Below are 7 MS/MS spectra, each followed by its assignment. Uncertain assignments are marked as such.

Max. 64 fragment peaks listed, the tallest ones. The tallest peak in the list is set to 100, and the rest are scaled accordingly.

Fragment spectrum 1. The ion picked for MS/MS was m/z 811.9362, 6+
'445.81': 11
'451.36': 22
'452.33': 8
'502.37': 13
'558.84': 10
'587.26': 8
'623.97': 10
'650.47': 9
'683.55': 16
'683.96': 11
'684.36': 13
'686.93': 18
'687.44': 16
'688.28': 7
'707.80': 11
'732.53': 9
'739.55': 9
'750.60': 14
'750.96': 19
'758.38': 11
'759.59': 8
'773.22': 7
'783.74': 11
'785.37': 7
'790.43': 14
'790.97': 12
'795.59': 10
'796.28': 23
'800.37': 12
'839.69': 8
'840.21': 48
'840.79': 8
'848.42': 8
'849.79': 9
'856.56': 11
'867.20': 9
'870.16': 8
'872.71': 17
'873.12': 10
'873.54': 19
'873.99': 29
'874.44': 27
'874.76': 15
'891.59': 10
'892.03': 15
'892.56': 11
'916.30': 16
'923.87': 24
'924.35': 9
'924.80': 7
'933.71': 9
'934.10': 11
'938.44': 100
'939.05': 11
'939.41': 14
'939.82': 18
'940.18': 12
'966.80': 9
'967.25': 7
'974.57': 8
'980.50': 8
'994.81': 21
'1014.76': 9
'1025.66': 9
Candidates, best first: {"[TMTpro]-AWTQVLLGQAEDK[TMTpro]AEVDMDTDAPQVSHK[TMTpro]PGGEPK[TMTpro] as its M+2 isotope": "tentative, 50%", "other": "tentative, 50%"}
Interpreted peaks:
451.36 → y1
452.33 → y1 isotope
840.21 → y18+++

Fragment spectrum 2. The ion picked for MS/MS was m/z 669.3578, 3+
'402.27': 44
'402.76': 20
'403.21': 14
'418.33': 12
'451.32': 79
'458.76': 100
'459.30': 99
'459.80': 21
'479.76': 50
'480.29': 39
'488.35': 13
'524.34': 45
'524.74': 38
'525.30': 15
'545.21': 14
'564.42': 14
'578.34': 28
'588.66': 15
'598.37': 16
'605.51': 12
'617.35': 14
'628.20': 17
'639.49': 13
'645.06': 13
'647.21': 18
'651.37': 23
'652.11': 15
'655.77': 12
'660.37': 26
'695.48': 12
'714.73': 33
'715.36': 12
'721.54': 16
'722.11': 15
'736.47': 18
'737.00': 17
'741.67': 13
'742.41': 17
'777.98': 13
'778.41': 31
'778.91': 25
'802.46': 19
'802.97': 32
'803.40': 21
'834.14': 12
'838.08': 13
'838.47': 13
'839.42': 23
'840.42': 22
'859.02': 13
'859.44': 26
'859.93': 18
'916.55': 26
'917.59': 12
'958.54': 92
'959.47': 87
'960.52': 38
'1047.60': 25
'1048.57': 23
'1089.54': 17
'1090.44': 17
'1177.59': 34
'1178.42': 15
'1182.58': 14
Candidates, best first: {"[TMTpro]-LC[Carbamidomethyl]PQLMPMLEEALR as its M+1 isotope": "firm, 99%"}
Interpreted peaks:
418.33 → b1
479.76 → y8++
488.35 → y4
545.21 → y9++
578.34 → b2
617.35 → y5
714.73 → y12++
803.40 → b4
859.44 → b12++
916.55 → b5
917.59 → b5 isotope
958.54 → y8
1047.60 → b6
1089.54 → y9

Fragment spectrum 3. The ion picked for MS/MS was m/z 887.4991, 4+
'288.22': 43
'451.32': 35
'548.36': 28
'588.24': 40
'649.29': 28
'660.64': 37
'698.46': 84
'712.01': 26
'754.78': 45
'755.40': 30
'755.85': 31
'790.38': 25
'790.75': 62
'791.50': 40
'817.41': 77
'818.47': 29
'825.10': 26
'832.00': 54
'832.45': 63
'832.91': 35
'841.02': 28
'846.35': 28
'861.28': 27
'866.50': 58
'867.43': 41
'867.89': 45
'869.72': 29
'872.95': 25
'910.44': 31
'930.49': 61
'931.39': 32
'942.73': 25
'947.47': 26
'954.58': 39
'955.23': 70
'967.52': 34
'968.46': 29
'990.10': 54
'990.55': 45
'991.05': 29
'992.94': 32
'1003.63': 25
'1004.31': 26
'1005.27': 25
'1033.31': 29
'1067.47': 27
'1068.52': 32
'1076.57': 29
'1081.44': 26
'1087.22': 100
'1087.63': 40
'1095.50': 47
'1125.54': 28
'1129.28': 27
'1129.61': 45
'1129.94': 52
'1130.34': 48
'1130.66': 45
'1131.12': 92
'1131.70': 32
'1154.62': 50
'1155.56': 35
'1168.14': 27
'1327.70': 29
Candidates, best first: {"[TMTpro]-LSK[TMTpro]EETVLATVQALQTASHLSQQADLR as its M+1 isotope": "good, 90%"}
Interpreted peaks:
288.22 → y2
649.29 → b6++
698.46 → b7++
755.40 → b8++
790.75 → b9++
817.41 → y7
818.47 → y7 isotope
841.02 → b10++
872.95 → b19+++
930.49 → y8
931.39 → y8 isotope
954.58 → b12++
990.10 → b13++
1067.47 → y9
1076.57 → y20++
1087.22 → b25+++
1125.54 → y21++
1154.62 → y10
1155.56 → y10 isotope

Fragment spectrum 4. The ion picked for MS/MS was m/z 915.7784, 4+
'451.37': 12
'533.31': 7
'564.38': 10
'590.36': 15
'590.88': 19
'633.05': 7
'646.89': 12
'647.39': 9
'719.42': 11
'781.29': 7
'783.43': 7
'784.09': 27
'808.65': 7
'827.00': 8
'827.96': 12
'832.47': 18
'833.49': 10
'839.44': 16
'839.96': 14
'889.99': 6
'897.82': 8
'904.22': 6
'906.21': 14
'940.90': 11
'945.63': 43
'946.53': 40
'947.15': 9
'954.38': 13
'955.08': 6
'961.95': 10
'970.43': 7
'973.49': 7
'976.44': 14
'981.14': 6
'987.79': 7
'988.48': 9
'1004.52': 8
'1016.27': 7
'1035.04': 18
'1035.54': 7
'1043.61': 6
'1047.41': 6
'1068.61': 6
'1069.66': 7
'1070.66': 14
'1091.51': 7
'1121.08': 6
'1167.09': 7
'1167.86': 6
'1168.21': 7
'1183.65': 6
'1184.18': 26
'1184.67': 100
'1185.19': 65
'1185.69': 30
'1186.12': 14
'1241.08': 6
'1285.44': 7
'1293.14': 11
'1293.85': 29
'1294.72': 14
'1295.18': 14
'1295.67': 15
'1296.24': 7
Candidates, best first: {"[TMTpro]-LDGEIIPHIPANQEVLNK[TMTpro]VEVQYK[TMTpro] as its M+1 isotope": "good, 95%"}
Interpreted peaks:
451.37 → y1
533.31 → b2
590.36 → b3
646.89 → b9++
719.42 → b4
808.65 → y8++
832.47 → b5
833.49 → b5 isotope
945.63 → b6
970.43 → y5
1069.66 → y6
1070.66 → b17-H2O++ or b23+++
1184.67 → y15++
1241.08 → y16++
1295.67 → b18++

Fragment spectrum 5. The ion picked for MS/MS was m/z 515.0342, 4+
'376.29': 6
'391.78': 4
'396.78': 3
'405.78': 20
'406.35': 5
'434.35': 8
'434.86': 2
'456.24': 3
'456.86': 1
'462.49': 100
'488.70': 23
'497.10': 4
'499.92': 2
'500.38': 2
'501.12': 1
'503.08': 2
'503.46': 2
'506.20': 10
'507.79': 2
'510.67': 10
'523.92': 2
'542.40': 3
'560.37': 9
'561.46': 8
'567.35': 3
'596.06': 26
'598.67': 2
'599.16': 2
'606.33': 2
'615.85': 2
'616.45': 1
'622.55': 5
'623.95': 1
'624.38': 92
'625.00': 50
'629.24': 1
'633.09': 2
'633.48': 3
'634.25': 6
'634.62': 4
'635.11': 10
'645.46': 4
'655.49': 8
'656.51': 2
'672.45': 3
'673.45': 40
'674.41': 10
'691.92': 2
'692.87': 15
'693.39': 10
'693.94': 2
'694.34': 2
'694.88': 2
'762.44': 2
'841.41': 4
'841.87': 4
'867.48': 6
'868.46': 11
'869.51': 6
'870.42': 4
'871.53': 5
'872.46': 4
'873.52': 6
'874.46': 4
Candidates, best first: {"[TMTpro]-APSIHGGSGGR[Methyl]GVSVSSAR": "good, 90%"}
Interpreted peaks:
376.29 → b1
405.78 → b5++
462.49 → y15+++
506.20 → b8++
510.67 → precursor-H2O++++
542.40 → b3-H2O
560.37 → b3
567.35 → y12++
596.06 → y13++
624.38 → y14++
673.45 → b4
674.41 → b4 isotope
692.87 → y15++
867.48 → b6

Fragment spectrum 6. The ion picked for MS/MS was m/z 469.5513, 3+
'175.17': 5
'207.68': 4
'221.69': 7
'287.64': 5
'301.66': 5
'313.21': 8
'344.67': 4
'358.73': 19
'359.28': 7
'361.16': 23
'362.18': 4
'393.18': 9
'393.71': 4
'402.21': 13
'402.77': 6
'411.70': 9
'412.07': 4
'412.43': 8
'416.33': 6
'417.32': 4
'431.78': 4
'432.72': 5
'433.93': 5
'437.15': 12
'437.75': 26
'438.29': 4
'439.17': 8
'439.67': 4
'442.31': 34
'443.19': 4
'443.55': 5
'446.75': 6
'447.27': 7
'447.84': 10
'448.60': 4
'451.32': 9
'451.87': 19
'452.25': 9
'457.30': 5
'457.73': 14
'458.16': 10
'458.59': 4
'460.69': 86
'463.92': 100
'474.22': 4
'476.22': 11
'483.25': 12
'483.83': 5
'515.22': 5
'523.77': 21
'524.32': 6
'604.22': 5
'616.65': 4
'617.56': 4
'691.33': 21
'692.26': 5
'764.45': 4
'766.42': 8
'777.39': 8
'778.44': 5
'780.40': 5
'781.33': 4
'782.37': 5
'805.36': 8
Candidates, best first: {"[TMTpro]-HC[Carbamidomethyl]NSQN[Deamidated]GER": "firm, 98%"}
Interpreted peaks:
175.17 → y1
358.73 → b3++
361.16 → y3
362.18 → y3 isotope
393.18 → b4-H2O++
402.21 → b4++
442.31 → b1
443.19 → b1 isotope
463.92 → precursor-H2O+++
476.22 → y4
483.25 → y8++
523.77 → b6++
604.22 → y5
691.33 → y6
692.26 → y6 isotope
805.36 → y7

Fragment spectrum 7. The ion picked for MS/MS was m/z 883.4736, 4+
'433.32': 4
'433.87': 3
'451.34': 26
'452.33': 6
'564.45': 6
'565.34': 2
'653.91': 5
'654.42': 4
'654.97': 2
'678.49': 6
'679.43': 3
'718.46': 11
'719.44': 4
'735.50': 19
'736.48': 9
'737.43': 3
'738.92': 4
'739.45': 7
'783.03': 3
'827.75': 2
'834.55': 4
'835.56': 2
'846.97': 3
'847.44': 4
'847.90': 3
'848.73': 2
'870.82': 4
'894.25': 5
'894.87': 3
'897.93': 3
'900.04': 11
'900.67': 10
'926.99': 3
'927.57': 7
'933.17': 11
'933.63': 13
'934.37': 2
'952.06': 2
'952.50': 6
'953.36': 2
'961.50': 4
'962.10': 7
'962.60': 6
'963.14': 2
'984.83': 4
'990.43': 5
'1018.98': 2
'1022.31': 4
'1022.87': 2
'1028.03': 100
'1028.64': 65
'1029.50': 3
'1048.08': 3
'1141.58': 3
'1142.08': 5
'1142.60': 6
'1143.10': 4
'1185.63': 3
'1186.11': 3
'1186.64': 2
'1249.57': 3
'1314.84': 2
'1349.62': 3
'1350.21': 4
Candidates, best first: {"[TMTpro]-QK[TMTpro]PMN[Deamidated]VGLSETQNGGMSQEAVGNIK[TMTpro]": "tentative, 60%", "[TMTpro]-QK[TMTpro]PMNVGLSETQN[Deamidated]GGMSQEAVGNIK[TMTpro]": "speculative, 30%"}
Interpreted peaks, assuming the first:
451.34 → y1
452.33 → y1 isotope
564.45 → y2
565.34 → y2 isotope
654.42 → b6++
678.49 → y3
679.43 → y3 isotope
718.46 → y4-NH3
735.50 → y4
736.48 → y4 isotope
783.03 → b9++
834.55 → y5
835.56 → y5 isotope
962.10 → b12++
1141.58 → b16++

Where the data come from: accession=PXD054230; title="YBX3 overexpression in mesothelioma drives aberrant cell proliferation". Sample from Homo sapiens. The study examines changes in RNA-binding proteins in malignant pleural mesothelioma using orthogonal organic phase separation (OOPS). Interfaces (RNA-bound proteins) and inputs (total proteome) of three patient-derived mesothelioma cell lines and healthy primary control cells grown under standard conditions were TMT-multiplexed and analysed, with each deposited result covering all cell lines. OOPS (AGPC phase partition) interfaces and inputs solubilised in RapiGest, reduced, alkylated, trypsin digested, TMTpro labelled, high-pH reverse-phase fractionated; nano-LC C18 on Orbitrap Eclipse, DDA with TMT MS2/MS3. The peptides come from proteins digested with trypsin. MS/MS fragmentation: CID. Fragment m/z values are accurate only to about 0.5.